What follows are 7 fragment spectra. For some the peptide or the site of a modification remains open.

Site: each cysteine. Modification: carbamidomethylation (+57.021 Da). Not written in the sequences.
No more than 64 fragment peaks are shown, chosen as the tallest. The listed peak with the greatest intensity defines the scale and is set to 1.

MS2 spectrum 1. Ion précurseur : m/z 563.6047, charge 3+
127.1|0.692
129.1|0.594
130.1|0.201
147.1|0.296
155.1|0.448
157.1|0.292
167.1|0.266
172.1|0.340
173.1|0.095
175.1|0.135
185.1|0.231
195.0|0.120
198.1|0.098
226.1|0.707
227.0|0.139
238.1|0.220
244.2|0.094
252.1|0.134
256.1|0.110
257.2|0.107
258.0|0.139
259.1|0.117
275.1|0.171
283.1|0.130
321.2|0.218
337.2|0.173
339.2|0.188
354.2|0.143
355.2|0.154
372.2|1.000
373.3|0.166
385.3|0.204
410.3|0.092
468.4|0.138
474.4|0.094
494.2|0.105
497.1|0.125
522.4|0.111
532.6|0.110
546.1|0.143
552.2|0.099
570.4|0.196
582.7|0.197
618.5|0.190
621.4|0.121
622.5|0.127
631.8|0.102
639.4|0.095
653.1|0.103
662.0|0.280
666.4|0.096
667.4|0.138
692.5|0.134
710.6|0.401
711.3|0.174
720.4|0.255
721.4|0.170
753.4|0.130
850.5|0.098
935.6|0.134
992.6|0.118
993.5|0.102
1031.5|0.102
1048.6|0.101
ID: GNPSATAGPKAS[Phospho]PTPQK (80%) / GNPSATAGPKASPT[Phospho]PQK (5%) / anything else (15%)
The site of the modification is ambiguous.
Protein's organism: Rattus norvegicus
Annotation (top candidate): 129.1 is y1-18, 147.1 is y1, 155.1 is b2-17, 172.1 is b2, 252.1 is b3-17, 275.1 is y2, 339.2 is b4-17, 354.2 is y3-18, 355.2 is y3-17, 372.2 is y3, 373.3 is y3 isotope, 546.1 is y10^2+, 570.4 is y5, 618.5 is y13-98^2+, 631.8 is y12^2+, 639.4 is y6-98, 662.0 is y14-98^2+, 667.4 is y13^2+, 711.3 is y14^2+, 753.4 is b9, 935.6 is y9-98, 992.6 is y10-98

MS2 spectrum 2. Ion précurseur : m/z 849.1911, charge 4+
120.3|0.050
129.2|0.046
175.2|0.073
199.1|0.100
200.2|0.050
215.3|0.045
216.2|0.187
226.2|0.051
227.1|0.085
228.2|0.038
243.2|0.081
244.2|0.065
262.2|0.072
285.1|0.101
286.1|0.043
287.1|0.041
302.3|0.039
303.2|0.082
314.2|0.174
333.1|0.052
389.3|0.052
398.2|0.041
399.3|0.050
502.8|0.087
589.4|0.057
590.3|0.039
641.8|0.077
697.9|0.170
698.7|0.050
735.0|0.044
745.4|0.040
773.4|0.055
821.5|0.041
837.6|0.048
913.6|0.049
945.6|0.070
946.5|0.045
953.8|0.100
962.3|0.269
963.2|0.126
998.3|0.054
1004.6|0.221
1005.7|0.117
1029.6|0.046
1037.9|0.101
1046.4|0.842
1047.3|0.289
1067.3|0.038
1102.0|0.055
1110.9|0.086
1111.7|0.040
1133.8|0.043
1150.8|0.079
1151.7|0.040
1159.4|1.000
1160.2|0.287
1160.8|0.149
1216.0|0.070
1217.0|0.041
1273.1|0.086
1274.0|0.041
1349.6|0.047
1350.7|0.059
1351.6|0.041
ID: SQSLTNAFNLPEPAPPRPSLSQDEVKAETIR with an M+1 precursor (60%) / SQSLTNAFNLPEPAPPRPSLSQ[Deamidated]DEVKAETIR (20%) / anything else (20%)
The extra dalton could be deamidation or an isotope peak.
Annotation (top candidate): 120.3 is imm. F, 175.2 is y1, 199.1 is b2-17, 216.2 is b2, 285.1 is b3-18, 303.2 is b3, 389.3 is y3, 398.2 is b4-18, 399.3 is b4-17, 589.4 is y5, 697.9 is y19^3+, 821.5 is a8, 913.6 is y16^2+, 962.3 is y17^2+, 1046.4 is y19^2+, 1110.9 is y20^2+, 1159.4 is y21^2+, 1273.1 is y23^2+

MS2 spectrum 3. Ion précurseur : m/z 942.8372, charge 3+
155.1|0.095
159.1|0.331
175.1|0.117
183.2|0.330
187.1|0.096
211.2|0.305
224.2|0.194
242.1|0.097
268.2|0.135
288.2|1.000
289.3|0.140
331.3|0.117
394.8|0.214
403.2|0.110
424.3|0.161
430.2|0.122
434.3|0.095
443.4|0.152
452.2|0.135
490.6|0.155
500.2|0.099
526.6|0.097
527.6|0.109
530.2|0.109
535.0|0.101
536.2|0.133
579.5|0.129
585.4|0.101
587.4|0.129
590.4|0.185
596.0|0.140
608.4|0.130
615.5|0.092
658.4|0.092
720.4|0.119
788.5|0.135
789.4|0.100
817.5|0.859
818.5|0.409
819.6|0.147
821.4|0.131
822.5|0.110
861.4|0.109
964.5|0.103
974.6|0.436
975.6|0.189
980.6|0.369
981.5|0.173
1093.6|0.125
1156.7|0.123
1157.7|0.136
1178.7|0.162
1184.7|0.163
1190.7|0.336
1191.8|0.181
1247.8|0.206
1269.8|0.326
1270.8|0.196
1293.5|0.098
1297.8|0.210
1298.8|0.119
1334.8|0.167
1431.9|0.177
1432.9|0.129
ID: VSPAPRPSS[Phospho]LPILPSGPIYPGLFDIR (55%) / VSPAPRPS[Phospho]SLPILPSGPIYPGLFDIR (30%) / VS[Phospho]PAPRPSSLPILPSGPIYPGLFDIR (10%)
The site of the modification is ambiguous.
Protein's organism: Rattus norvegicus
Annotation (top candidate): 159.1 is a2, 175.1 is y1, 187.1 is b2, 288.2 is y2, 403.2 is y3, 424.3 is a5, 434.3 is b5-18, 452.2 is b5, 585.4 is b11^2+, 590.4 is b6-18, 596.0 is y10^2+, 608.4 is b6, 720.4 is y6, 817.5 is y7, 818.5 is y7 isotope, 861.4 is b9-98, 974.6 is b10-98, 975.6 is b10-98 isotope, 980.6 is y8, 981.5 is y8 isotope, 1093.6 is y9, 1184.7 is b12-98, 1190.7 is y10, 1191.8 is y10 isotope, 1247.8 is y11, 1297.8 is b13-98, 1298.8 is b13-98 isotope, 1334.8 is y12, 1431.9 is y13, 1432.9 is y13 isotope

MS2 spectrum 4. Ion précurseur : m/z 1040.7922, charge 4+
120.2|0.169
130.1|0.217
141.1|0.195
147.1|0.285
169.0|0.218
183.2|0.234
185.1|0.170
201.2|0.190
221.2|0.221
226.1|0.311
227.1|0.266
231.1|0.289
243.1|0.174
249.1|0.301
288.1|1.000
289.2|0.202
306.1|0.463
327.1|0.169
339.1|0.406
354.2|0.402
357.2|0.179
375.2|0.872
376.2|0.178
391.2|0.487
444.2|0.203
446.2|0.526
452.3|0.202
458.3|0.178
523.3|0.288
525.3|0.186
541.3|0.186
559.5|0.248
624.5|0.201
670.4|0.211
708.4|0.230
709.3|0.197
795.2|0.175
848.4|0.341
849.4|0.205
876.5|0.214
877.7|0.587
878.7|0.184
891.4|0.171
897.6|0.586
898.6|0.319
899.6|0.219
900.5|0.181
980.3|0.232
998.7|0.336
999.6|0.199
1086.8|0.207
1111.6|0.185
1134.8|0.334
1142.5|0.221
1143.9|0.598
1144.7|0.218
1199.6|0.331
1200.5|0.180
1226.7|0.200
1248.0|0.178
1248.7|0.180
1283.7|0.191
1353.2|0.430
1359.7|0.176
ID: FTGLPQQWHSLLADTANRPKPMVDPSCITPIQLAPMK with an M+1 precursor (50%) / FTGLPQQWHSLLADTAN[Deamidated]RPKPMVDPSCITPIQLAPMK (35%) / anything else (15%)
The extra dalton could be deamidation or an isotope peak.
Protein's organism: Rattus norvegicus
Annotation (top candidate): 130.1 is y1-17, 147.1 is y1, 221.2 is a2, 231.1 is b2-18, 249.1 is b2, 288.1 is b3-18, 306.1 is b3, 357.2 is y3-18, 375.2 is y3, 376.2 is y3 isotope, 391.2 is a4, 446.2 is y4, 541.3 is y5-18, 559.5 is y5, 848.4 is b15^2+, 897.6 is y8, 898.6 is y8 isotope, 998.7 is y9, 999.6 is y9 isotope, 1111.6 is y10, 1248.0 is y33^3+, 1283.7 is y23^2+

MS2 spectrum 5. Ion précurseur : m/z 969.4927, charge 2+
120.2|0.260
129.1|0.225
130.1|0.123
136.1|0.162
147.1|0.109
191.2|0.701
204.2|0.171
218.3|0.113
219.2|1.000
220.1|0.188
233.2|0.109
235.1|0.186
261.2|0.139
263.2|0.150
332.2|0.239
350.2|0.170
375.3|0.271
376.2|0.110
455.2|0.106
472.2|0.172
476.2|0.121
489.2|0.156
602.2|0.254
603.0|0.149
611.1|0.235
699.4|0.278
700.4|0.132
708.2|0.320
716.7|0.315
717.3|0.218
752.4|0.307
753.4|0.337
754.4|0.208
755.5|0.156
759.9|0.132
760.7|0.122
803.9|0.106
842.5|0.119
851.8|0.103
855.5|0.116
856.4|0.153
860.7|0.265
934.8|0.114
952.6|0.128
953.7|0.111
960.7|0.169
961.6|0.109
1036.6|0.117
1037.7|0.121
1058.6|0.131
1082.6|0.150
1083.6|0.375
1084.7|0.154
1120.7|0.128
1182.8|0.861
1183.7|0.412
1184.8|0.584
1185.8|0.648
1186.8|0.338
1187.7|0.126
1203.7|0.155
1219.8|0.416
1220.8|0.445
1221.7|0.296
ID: AFLSSPDHLNRPIN[Deamidated]GNGK (45%) / AFLSSPDHLNRPINGN[Deamidated]GK (15%) / AFLSSPDHLN[Deamidated]RPINGNGK (15%) / anything else (25%)
The site of the modification is ambiguous.
Annotation (top candidate): 120.2 is imm. F, 129.1 is y1-18, 147.1 is y1, 191.2 is a2, 204.2 is y2, 219.2 is b2, 332.2 is b3, 375.3 is y4, 472.2 is y5-18, 611.1 is y11^2+ or b11-18^2+, 700.4 is y7 or b7-18, 803.9 is y15^2+, 855.5 is b8, 856.4 is y8, 860.7 is y16^2+, 952.6 is y9-18, 960.7 is precursor-18^2+, 1082.6 is b10, 1083.6 is y10, 1084.7 is y10 isotope, 1203.7 is y11-17, 1220.8 is y11

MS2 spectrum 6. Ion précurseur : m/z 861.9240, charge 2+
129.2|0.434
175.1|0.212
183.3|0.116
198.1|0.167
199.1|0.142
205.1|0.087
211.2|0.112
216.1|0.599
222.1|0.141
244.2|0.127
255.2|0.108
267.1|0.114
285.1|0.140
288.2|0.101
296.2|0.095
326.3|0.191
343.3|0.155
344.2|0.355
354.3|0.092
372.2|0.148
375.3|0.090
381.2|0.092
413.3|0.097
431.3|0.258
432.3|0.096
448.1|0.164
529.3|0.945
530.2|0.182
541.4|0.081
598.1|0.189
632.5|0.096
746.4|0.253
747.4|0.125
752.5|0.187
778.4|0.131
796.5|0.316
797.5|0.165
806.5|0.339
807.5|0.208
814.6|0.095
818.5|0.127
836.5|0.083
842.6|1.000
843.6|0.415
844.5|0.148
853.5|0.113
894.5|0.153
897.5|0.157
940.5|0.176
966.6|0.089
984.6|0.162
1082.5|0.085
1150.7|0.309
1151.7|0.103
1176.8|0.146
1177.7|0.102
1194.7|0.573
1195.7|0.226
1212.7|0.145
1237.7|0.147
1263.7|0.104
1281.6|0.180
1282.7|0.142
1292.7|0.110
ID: SKQSPISTPTS[Phospho]PGSLR (75%) / SKQSPIST[Phospho]PTSPGSLR (10%) / SKQSPISTPT[Phospho]SPGSLR (5%)
The site of the modification is ambiguous.
Protein's organism: Rattus norvegicus
Annotation (top candidate): 175.1 is y1, 198.1 is b2-18, 216.1 is b2, 288.2 is y2, 326.3 is b3-18, 344.2 is b3, 375.3 is y3, 413.3 is b4-18, 431.3 is b4, 432.3 is y4, 529.3 is y5, 530.2 is y5 isotope, 796.5 is y8-98, 818.5 is y15^2+, 894.5 is y8, 897.5 is y9-98, 984.6 is y10-98, 1082.5 is y10, 1194.7 is y12-98, 1263.7 is a12, 1281.6 is y13-98, 1282.7 is y13-98 isotope, 1292.7 is y12

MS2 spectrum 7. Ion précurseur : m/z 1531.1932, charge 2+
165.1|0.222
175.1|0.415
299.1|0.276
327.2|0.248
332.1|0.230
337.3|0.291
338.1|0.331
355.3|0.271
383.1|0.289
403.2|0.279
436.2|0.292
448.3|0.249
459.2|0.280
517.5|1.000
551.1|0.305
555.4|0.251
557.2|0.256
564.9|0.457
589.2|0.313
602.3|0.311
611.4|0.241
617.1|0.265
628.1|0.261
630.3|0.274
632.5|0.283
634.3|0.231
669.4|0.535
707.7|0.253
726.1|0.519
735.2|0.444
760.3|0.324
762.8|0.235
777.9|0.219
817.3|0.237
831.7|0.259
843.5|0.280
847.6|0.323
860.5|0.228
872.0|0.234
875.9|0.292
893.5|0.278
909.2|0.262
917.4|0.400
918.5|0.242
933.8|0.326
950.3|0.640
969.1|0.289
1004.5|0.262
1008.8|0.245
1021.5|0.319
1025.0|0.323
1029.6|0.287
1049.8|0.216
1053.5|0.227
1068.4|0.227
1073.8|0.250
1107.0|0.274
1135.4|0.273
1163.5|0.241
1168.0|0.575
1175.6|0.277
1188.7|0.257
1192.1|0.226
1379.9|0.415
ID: NDSMYGISSLDAAVEGASEDMSVVDAASLR with an M+1 precursor (90%)
Modified residues: none
Protein's organism: Rattus norvegicus
Annotation: 175.1 is y1, 299.1 is b3-18, 448.3 is b4, 517.5 is y5, 611.4 is b5, 632.5 is y6, 917.4 is y9, 918.5 is y9 isotope, 1053.5 is y21^2+, 1068.4 is b10, 1163.5 is y11, 1379.9 is y13

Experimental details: Biological source: Rattus norvegicus. The protein sample was treated with trypsin for digestion. Data were collected on Orbitrap Fusion. The fragment scans are low resolution (about ±0.5 m/z).